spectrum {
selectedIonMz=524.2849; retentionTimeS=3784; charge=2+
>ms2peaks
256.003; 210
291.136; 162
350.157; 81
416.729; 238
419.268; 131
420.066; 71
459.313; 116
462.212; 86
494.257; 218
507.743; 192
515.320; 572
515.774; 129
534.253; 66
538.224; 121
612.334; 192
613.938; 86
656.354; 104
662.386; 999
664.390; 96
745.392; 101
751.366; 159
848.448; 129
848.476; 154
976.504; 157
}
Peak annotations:
515.32	y5
662.39	y6
848.48	y7
515.77	precursor-NH3(2+)
462.21	int(GAWF)
Top hit: AGAWFPITGK (prob. 90%)
Elemental formula: C51H74N12O12 | Monoisotopic mass: 1046.5549 Da | Share of listed intensity explained: 42% | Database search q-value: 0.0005

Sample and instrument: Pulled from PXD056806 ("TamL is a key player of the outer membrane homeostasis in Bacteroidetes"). Taxon: Flavobacterium johnsoniae. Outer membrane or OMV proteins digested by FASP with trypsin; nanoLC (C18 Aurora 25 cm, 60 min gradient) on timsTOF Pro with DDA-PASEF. Conditions of this sample: medium: CYE medium. The peptides come from proteins digested with trypsin. These spectra were measured on timsTOF Pro.